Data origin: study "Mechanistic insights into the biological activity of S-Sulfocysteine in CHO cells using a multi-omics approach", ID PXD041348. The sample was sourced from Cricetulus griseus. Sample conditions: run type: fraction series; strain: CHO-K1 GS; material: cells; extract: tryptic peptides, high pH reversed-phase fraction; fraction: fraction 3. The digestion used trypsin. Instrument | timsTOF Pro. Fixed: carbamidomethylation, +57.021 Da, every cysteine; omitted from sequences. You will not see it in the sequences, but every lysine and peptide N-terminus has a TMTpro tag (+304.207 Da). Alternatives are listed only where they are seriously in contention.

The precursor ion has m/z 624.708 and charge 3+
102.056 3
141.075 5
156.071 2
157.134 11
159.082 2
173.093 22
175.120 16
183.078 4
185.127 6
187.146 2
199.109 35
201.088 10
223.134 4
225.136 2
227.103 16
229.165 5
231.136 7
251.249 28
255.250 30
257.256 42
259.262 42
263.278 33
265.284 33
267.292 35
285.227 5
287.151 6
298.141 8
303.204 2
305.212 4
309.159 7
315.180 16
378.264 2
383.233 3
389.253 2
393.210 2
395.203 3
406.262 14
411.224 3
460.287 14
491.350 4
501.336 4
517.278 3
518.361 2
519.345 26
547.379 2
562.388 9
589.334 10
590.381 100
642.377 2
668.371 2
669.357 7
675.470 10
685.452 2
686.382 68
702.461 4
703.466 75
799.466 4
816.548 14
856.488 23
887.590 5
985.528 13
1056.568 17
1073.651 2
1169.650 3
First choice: TIAIIAEGIPEALTR - almost certain, 99%
Chemical formula: C78[13C]7H147N19[15N]2O25 | Backbone bonds with an ion: 13 of 14 | Precursor neutral mass: 1871.102 Da
Identified fragments:
E immonium: 102.056
internal-IA-CO: 157.134
internal-AE-CO: 173.093
y1: 175.120
internal-AE-H2O: 183.078
internal-IA: 185.127
internal-PE-CO: 199.109
internal-AE: 201.088
internal-PE: 227.103
internal-PEA: 298.141
cleaved tag: 305.212
a1: 378.264
y3: 389.253
b1: 406.262
internal-IPEA: 411.224
y4: 460.287
a2: 491.350
b2-H2O: 501.336
b2: 519.345
a3: 562.388
y5: 589.334
b3: 590.381
y6-H2O: 668.371
y6-NH3: 669.357
a4: 675.470
b4-H2O: 685.452
y6: 686.382
b4: 703.466
y7: 799.466
b5: 816.548
y8: 856.488
b6: 887.590
y9: 985.528
y10: 1056.568
b8: 1073.651
y11: 1169.650